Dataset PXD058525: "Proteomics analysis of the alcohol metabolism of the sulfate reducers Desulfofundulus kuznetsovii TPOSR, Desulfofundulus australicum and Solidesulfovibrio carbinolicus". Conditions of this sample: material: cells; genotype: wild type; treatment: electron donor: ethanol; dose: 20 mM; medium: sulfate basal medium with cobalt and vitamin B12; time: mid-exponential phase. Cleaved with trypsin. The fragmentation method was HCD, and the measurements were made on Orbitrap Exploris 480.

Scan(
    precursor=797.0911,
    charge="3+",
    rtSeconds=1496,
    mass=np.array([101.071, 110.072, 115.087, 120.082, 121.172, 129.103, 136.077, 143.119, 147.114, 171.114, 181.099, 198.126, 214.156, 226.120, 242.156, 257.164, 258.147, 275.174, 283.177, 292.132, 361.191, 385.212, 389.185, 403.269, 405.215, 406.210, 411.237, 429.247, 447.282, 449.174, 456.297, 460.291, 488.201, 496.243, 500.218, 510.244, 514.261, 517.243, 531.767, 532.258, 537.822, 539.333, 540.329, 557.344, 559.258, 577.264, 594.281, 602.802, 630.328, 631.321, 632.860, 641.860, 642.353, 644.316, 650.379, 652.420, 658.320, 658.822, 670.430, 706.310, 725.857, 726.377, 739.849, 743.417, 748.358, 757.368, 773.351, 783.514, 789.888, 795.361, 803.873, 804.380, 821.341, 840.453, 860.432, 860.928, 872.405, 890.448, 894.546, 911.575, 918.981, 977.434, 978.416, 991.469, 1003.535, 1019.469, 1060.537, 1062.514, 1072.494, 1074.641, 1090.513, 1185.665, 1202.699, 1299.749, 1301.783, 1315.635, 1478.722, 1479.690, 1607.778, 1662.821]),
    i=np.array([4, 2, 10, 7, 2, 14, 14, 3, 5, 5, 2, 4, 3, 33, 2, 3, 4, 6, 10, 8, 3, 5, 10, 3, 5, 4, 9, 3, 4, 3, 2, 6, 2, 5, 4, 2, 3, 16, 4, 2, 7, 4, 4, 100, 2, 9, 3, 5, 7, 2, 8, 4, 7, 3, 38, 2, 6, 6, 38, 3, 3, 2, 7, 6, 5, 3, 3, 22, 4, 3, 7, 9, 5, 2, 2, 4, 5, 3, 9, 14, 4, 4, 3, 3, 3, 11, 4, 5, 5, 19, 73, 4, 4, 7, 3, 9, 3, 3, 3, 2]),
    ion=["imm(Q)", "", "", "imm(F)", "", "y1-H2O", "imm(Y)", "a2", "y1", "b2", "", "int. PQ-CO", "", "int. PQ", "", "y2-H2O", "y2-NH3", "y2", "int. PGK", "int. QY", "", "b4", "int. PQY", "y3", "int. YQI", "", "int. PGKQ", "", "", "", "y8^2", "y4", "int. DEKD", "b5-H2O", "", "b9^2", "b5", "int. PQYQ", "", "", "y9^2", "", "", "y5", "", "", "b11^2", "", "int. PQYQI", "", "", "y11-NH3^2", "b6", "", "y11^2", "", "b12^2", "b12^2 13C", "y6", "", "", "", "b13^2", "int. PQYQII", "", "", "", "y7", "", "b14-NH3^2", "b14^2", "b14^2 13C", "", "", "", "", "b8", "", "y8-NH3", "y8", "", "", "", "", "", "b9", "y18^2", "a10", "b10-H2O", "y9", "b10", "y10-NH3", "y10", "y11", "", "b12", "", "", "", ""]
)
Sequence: LGVDEKDDFAPQYQIIPGKQK (very high)
Mods: none
Chemical formula: C108H169N27O34
Cleavages seen: 18 of 20
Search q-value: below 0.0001
Precursor neutral mass: 2388.251 Da
Order not fixed by the main ion series: L1-G2